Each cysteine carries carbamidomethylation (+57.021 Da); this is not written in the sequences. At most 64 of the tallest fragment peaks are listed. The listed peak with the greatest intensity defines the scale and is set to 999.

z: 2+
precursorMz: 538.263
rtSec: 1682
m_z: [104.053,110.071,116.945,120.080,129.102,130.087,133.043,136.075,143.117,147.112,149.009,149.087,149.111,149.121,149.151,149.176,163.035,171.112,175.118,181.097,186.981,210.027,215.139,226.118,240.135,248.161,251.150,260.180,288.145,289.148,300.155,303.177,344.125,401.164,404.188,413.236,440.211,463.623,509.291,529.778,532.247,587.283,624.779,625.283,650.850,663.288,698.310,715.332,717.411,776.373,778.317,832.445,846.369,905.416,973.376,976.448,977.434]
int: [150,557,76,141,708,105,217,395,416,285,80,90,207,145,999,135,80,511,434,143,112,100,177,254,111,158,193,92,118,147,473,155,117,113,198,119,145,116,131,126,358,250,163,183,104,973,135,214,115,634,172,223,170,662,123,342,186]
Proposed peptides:
#1 VAEIMQNDR (99%)
Modifications: none
Molecular formula: C43H74N14O16S
Source protein: Protein phosphatase 1L (PPM1L, Q5SGD2)
Position in protein: 63-71
Measured neutral mass: 1074.511 Da
Order taken from the database: N7-D8
Peaks accounted for:
ion	m/z
imm. M	104.053
a2	143.117
b2	171.112
y1	175.118
b3	300.155
y3	404.188
b4	413.236
y4	532.247
y5	663.288
y6	776.373
y7	905.416
y8	976.448

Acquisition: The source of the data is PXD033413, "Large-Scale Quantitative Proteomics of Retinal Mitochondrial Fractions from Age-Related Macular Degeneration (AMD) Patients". The sample was obtained from Homo sapiens. For digestion, trypsin was used. Instrument of acquisition: Orbitrap Fusion Lumos.